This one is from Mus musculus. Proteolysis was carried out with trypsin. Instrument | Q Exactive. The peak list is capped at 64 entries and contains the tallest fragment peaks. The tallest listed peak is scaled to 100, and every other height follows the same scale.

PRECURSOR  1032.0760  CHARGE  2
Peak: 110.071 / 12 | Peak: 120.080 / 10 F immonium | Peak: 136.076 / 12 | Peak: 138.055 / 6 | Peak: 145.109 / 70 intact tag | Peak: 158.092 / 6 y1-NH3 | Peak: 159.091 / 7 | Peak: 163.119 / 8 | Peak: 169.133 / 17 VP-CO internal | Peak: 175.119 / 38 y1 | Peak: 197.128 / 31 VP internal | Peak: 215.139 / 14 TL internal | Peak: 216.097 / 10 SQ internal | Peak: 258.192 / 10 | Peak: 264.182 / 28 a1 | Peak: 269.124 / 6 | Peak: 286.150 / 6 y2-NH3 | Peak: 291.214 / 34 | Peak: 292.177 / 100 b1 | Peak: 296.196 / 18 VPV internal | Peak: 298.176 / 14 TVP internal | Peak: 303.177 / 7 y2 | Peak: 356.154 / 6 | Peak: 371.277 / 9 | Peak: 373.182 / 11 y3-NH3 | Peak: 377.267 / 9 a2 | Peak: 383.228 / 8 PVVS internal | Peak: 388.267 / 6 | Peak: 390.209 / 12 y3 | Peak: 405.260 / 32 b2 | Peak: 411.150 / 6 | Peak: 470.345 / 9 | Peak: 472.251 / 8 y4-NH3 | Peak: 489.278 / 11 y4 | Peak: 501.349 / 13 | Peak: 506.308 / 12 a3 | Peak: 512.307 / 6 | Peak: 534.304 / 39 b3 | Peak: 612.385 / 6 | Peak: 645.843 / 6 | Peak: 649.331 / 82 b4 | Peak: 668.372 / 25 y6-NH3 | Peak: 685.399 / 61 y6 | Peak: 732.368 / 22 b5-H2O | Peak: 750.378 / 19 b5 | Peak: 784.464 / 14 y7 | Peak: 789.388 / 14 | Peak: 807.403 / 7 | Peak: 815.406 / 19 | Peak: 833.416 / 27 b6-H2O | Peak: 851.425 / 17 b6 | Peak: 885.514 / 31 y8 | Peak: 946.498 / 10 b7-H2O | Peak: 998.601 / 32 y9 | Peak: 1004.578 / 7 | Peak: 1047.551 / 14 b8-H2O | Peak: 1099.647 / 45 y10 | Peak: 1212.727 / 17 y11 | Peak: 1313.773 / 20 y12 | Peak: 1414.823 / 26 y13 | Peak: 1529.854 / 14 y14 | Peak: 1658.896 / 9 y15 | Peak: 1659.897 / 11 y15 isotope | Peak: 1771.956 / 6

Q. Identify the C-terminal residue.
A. Arginine, written R.

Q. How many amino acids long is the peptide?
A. Its length is 17 residues.

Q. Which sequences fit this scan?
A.
- [iTRAQ4plex]-FIEDTTLTITVPVVSQR [0.99]

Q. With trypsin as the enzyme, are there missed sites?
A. The peptide contains none.

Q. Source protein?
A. Sperm microtubule associated protein 2 (Spmap2, Q9JMB1), residues 169 to 185.

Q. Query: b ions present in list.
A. b1, b2, b3, b4, b5 and b6.